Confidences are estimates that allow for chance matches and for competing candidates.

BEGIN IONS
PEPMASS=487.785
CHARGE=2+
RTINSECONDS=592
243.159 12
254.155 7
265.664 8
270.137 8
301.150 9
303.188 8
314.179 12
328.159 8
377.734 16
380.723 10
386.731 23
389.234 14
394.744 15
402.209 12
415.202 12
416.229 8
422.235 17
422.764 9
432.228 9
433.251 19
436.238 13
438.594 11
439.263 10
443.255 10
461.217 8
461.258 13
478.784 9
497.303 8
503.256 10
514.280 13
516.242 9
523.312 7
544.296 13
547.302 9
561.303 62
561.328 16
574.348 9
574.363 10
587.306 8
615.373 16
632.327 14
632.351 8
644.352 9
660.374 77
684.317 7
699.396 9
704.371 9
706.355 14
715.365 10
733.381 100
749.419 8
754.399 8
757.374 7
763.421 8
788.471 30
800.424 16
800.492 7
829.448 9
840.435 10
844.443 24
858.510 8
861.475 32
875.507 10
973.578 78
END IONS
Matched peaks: [(561.303, "y5"), (660.374, "y6 +V"), (788.471, "y7 +K"), (394.744, "y7^2+"), (875.507, "y8 +S"), (478.784, "precursor-H2O^2+")]
Call: VSKVEVGTR
P(correct): 0.99
Not ruled out: none
PTMs: none; Formula: C41H75N13O14; Bonds covered: 4 of 8; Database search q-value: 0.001; Observed mass: 973.555 Da

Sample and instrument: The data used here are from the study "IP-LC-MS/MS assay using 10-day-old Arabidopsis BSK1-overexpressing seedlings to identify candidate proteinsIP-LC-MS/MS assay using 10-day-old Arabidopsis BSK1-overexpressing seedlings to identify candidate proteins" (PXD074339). Species: Arabidopsis thaliana. Recorded for this sample: material: seedlings; time: 10 days; extract: anti-GFP immunoprecipitation. Digestion was done with trypsin. Which instrument and fragmentation? timsTOF Pro and CID.